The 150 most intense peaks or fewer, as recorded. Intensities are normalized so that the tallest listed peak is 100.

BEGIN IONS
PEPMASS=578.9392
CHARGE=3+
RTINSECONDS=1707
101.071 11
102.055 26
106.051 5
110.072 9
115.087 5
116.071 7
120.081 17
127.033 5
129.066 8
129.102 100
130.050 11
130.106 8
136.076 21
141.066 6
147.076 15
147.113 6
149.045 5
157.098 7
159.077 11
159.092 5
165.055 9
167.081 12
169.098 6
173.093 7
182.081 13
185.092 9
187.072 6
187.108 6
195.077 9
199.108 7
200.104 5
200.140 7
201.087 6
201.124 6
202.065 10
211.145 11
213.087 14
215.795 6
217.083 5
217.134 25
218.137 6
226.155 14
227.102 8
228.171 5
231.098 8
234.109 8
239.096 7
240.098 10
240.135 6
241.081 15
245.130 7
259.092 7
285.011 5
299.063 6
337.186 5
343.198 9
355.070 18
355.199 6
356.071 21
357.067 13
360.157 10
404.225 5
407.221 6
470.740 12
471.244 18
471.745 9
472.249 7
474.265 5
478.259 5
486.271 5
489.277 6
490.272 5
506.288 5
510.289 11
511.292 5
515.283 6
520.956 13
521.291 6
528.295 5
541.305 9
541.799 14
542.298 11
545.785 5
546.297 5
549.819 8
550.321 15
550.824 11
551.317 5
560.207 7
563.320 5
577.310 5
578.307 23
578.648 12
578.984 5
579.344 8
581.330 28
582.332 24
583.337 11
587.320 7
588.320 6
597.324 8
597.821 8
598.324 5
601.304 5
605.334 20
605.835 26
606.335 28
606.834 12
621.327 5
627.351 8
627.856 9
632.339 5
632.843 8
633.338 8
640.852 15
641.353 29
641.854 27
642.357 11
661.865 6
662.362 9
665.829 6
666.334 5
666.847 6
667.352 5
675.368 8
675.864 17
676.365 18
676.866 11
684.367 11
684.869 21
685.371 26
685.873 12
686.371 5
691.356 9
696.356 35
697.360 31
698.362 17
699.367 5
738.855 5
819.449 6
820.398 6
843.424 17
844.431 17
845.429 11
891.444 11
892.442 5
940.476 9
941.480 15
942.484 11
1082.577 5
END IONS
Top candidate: EEEQEAKAELQRGMS
ID confidence: 90%
Molecular formula: C69H115N21O29S; Calculated mass: 1733.7890 Da; Precursor mass error: +3.9 ppm; Cleavages seen: 6 of 14; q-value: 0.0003; Observed mass: 1733.796 Da; Order not fixed by the main ion series: E3-E5, A6-K7, L10-M14
Peak identities: Imm-Q 101.071, a1 102.055, y1 106.051, a2 231.098, b2-H2O 241.081, b2 259.092, y10(2+) 545.785, y11-H2O(2+) 601.304, y12-NH3(2+) 665.829, y12-NH3(2+) M+1 666.334, y6 691.356, y13(2+) 738.855, y7 820.398, y8 891.444, y8 M+1 892.442

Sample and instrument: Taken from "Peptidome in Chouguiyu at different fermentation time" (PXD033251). Source organism: Siniperca chuatsi. Sample details: material: fermented fish (Chouguiyu); treatment: spontaneous fermentation; time: 8 days fermentation; extract: peptide extract (0.01 M HCl, ethanol deproteinised). Note that the peptides were measured with no protease digestion. These are HCD spectra acquired on Q Exactive HF.